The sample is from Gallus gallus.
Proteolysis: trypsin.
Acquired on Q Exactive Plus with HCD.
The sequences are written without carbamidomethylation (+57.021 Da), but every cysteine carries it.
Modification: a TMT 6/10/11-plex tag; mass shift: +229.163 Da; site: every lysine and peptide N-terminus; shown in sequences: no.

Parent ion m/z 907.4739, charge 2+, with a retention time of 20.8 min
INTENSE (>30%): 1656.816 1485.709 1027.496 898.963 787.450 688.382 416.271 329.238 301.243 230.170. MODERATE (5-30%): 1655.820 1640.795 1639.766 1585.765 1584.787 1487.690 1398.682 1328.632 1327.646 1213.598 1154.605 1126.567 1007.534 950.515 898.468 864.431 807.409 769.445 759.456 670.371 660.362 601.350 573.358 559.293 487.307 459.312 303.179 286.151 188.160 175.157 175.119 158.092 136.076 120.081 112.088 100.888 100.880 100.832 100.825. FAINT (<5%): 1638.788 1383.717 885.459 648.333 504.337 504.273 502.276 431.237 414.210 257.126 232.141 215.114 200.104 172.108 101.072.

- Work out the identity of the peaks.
  Q immonium 101.072 | R-NH3 immonium 112.088 | F immonium 120.081 | Y immonium 136.076 | y1-NH3 158.092 | internal AQ-CO 172.108 | y1 175.119 | internal AQ 200.104 | y2-NH3 215.114 | tag ion 230.170 | y2 232.141 | internal GAQ 257.126 | y3-NH3 286.151 | a1 301.243 | y3 303.179 | b1 329.238 | y4-NH3 414.210 | b2 416.271 | y4 431.237 | a3 459.312 | b3 487.307 | y5 502.276 | y6 559.293 | a4 573.358 | b4 601.350 | b5-H2O 670.371 | b5 688.382 | a6 759.456 | b6-H2O 769.445 | b6 787.450 | y8 807.409 | y9 864.431 | p-H2O++ 898.468 | p-NH3++ 898.963 | b7 950.515 | b8 1007.534 | y10 1027.496 | y11 1126.567 | b9 1154.605 | y12 1213.598 | y13 1327.646 | b12 1383.717 | y14 1398.682 | y15 1485.709

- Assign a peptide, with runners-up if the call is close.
  VSANSVYGFTGAQAGR (prob. 99%)

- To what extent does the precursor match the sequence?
  Taking 907.4734 as the calculated m/z, the error equals +0.6 ppm.

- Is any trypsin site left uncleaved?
  No missed sites.

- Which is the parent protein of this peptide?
  DNA polymerase (POLD1, A0A8V0X331), residues 285 to 300.

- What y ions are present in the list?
  y1, y2, y3, y4, y5, y6, y8, y9, y10, y11, y12, y13, y14 and y15.